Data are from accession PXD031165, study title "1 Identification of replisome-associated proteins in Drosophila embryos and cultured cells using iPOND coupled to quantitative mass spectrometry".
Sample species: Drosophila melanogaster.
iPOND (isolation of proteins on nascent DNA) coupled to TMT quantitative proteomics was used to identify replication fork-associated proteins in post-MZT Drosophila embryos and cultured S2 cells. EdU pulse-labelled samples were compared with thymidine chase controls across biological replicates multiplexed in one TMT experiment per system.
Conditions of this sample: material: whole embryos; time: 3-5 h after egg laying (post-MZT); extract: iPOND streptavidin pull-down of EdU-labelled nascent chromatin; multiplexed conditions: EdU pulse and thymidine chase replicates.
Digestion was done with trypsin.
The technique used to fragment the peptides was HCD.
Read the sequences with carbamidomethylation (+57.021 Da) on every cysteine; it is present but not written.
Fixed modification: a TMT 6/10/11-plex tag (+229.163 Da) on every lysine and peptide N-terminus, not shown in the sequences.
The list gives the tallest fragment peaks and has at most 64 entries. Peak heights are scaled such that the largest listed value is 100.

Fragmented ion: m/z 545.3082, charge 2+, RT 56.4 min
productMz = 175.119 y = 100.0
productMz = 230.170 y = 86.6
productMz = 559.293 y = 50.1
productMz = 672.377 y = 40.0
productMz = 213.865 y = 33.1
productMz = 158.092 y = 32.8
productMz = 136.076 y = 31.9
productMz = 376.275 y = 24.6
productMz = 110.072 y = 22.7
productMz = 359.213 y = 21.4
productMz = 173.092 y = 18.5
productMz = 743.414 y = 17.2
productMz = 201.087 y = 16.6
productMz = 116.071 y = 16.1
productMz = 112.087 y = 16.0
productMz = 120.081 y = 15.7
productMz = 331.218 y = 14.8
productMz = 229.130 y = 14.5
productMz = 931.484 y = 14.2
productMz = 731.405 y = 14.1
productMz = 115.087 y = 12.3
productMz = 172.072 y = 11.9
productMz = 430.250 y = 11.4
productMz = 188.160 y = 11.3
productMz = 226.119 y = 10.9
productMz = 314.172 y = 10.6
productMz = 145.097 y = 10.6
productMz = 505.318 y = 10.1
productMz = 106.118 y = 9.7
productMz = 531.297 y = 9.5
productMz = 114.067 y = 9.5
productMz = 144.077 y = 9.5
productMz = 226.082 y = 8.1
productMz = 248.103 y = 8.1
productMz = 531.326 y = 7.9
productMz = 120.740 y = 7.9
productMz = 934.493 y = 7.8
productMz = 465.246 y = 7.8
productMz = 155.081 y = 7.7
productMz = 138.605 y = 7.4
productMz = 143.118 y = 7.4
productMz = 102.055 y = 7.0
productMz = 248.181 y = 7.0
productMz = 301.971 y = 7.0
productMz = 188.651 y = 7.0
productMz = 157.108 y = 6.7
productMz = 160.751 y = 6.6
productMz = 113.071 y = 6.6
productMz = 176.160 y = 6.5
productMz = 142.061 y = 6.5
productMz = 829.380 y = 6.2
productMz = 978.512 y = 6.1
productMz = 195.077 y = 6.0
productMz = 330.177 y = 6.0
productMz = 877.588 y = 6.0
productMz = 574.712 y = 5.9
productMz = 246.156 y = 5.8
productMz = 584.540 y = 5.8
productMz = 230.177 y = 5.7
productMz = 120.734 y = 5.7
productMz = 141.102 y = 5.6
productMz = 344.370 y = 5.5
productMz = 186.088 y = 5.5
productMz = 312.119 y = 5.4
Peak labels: 102.055 imm(E); 112.087 imm(R-NH3); 157.108 y1-H2O; 158.092 y1-NH3; 175.119 y1; 229.130 y2-NH3; 230.170 tag ion; 246.156 y2; 314.172 AEL internal; 330.177 y3-NH3; 331.218 a1; 359.213 b1; 430.250 b2; 531.297 a3; 531.326 y5; 559.293 b3; 672.377 b4; 731.405 y7; 743.414 b5
Leading candidate: EAELATAR
Reliability: 0.99
Modified residues: only the fixed ones
Chemical formula: C43[13C]4H81N12[15N]O16
Calculated monoisotopic mass: 1088.6029 Da
Error: -0.9 ppm
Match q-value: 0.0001